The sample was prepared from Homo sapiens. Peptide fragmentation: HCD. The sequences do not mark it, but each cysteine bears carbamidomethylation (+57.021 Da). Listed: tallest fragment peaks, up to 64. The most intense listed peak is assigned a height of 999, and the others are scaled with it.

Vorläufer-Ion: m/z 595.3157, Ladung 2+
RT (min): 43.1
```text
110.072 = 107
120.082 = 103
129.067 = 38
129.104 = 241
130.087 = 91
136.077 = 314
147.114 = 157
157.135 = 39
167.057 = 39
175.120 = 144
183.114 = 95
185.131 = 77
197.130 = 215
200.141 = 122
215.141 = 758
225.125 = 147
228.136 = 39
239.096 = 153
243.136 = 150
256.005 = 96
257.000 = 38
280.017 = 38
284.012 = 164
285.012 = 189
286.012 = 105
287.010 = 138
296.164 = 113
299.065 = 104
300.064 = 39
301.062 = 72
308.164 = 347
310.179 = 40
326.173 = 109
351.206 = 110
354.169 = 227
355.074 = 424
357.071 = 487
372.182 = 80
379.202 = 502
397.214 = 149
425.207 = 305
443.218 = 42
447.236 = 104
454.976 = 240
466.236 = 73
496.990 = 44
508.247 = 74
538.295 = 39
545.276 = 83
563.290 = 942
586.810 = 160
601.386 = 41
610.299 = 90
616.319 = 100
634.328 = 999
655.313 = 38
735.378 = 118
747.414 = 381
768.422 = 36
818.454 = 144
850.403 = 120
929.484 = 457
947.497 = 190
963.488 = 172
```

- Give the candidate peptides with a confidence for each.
    [+43.0058]-KAEALAREMK: 0.85

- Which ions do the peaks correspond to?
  {"147.114": "y1 +K", "563.290": "y4 +REM", "634.328": "y5 +A", "747.414": "y6 +L", "818.454": "y7 +A", "947.497": "y8 +E", "372.182": "b3 +[+43.0058]-KAE", "443.218": "b4 +A", "130.087": "y1-NH3", "545.276": "y4-H2O", "616.319": "y5-H2O", "929.484": "y8-H2O", "354.169": "b3-H2O", "425.207": "b4-H2O", "538.295": "b5-H2O", "586.810": "p-NH3 2+"}

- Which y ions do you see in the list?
  y1, y4, y5, y6, y7 and y8.

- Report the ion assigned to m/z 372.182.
  That's b3 at m/z 372.182, in other words the first 3 residues (KAE), charge 1+.